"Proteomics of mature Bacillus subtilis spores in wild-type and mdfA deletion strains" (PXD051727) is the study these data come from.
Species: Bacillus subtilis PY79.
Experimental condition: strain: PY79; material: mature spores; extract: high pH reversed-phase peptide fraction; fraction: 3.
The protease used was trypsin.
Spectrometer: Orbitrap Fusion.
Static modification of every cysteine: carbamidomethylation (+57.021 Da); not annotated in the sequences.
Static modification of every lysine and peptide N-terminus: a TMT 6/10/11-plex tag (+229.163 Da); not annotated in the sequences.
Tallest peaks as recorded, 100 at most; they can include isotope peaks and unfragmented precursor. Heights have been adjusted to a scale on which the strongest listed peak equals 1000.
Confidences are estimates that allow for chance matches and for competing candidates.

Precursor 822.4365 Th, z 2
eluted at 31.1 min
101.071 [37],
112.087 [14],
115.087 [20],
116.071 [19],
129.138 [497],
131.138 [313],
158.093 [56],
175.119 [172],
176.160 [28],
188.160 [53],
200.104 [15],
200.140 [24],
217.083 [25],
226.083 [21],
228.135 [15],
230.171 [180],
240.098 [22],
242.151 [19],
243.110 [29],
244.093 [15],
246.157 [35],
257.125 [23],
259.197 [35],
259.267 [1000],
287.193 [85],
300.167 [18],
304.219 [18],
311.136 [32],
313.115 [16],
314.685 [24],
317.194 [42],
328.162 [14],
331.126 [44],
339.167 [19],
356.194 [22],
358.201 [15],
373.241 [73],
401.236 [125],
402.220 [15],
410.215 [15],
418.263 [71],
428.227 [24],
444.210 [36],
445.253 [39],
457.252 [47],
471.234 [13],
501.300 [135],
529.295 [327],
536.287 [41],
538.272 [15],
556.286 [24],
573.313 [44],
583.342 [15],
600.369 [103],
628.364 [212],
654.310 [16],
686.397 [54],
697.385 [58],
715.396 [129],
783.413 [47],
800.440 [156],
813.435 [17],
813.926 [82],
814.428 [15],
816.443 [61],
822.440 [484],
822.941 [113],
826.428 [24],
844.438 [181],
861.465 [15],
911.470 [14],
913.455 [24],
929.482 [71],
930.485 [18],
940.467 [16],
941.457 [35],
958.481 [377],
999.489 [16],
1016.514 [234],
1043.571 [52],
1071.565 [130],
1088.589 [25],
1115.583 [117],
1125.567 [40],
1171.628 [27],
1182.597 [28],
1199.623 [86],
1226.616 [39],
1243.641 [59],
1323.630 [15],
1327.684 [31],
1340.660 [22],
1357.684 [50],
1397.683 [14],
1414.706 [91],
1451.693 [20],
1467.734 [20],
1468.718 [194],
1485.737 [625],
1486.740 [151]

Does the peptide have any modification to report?
Modifications to report: none.

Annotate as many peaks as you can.
* 175.119 = y1
* 246.157 = y2
* 317.194 = y3
* 445.253 = y4
* 573.313 = y5
* 686.397 = y6
* 800.440 = y7
* 929.482 = y8
* 1016.514 = y9
* 1115.583 = y10
* 1243.641 = y11
* 1357.684 = y12
* 287.193 = b1
* 401.236 = b2
* 529.295 = b3
* 628.364 = b4
* 715.396 = b5
* 844.438 = b6
* 958.481 = b7
* 1071.565 = b8
* 1199.623 = b9
* 1327.684 = b10
* 158.093 = y1-NH3
* 300.167 = y3-NH3
* 428.227 = y4-NH3
* 556.286 = y5-NH3
* 783.413 = y7-NH3
* 911.470 = y8-H2O
* 999.489 = y9-NH3
* 1226.616 = y11-NH3
* 1340.660 = y12-NH3
* 697.385 = b5-H2O
* 826.428 = b6-H2O
* 940.467 = b7-H2O
* 941.457 = b7-NH3
* 1182.597 = b9-NH3
* 259.197 = a1
* 373.241 = a2
* 501.300 = a3
* 600.369 = a4
* 816.443 = a6
* 930.485 = a7
* 1043.571 = a8
* 1171.628 = a9
* 813.435 = parent-H2O++
* 813.926 = parent-NH3++
* 822.440 = parent++
* 200.104 = int(QA)
* 200.140 = int(QV-CO)
* 217.083 = int(SE)
* 226.083 = int(EN-H2O)
* 228.135 = int(QV)
* 242.151 = int(LQ)
* 243.110 = int(NQ)
* 244.093 = int(EN)
* 257.125 = int(QQ)
* 313.115 = int(SEN-H2O)
* 328.162 = int(QQA)
* 331.126 = int(SEN)
* 356.194 = int(NLQ)
* 444.210 = int(QVSE)
* 101.071 = immonium Q
* 112.087 = immonium R-NH3
* 230.171 = cleaved tag
* 129.138 = reporter
* 131.138 = reporter
* 814.428 = parent-NH3++ 13C
* 822.941 = parent++ 13C

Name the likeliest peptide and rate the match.
GNQVSENLQQAAR [very high, 99%]

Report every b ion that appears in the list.
b1, b2, b3, b4, b5, b6, b7, b8, b9 and b10.

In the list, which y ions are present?
y1, y2, y3, y4, y5, y6, y7, y8, y9, y10, y11 and y12.

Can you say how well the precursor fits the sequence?
From the calculated m/z, 822.4368, an error of -0.3 ppm follows.